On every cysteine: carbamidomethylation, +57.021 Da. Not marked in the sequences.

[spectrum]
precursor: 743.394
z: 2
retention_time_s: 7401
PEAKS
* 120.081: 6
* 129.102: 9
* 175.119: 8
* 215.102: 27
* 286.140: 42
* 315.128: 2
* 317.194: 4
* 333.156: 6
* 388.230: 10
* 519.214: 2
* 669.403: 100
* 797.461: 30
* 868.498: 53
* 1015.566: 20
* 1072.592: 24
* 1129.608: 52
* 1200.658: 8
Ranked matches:
#1 VDAAGGFAQPALAAAR (0.99)
Modifications: none
Molecular formula: C65H104N20O20
Calculated monoisotopic mass: 1484.7736 Da
Explained intensity: 97%
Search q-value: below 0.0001
Neutral mass: 1484.773 Da
Residues the ladder does not order: V1-D2, P10-L12
Peak identities:
y1: 175.119
y3: 317.194
y4: 388.230
y7: 669.403
y8: 797.461
y9: 868.498
y10: 1015.566
y11: 1072.592
y12: 1129.608
y13: 1200.658
b2: 215.102
b3: 286.140
internal-DAAG: 315.128
internal-AGGF: 333.156
imm F: 120.081

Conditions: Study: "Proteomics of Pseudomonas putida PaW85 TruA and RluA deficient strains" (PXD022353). Derived from Pseudomonas putida KT2440. Digestion of the proteins employed trypsin. The data come from LTQ Orbitrap XL.